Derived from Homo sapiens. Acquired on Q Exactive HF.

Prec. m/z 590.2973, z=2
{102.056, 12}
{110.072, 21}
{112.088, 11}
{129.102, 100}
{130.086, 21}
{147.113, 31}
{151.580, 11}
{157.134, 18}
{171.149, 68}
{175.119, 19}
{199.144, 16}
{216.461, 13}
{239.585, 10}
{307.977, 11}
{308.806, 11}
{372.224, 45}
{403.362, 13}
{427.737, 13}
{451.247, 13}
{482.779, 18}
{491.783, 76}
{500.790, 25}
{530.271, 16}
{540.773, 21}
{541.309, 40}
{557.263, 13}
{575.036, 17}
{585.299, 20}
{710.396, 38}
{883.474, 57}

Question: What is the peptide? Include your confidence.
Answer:
- VVRPEERS(+79.97)K 85%
- VVT(+79.97)NARSPGAK 10%

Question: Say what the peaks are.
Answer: 102.056 is Imm-E | 112.088 is Imm-R-NH3 | 129.102 is y1-H2O | 130.086 is y1-NH3 | 147.113 is y1 | 171.149 is a2 | 199.144 is b2 | 372.224 is y3-H3PO4 | 491.783 is y8-H3PO4++ | 540.773 is y8++ | 541.309 is precursor-H3PO4++ | 710.396 is b6 | 883.474 is y7-H3PO4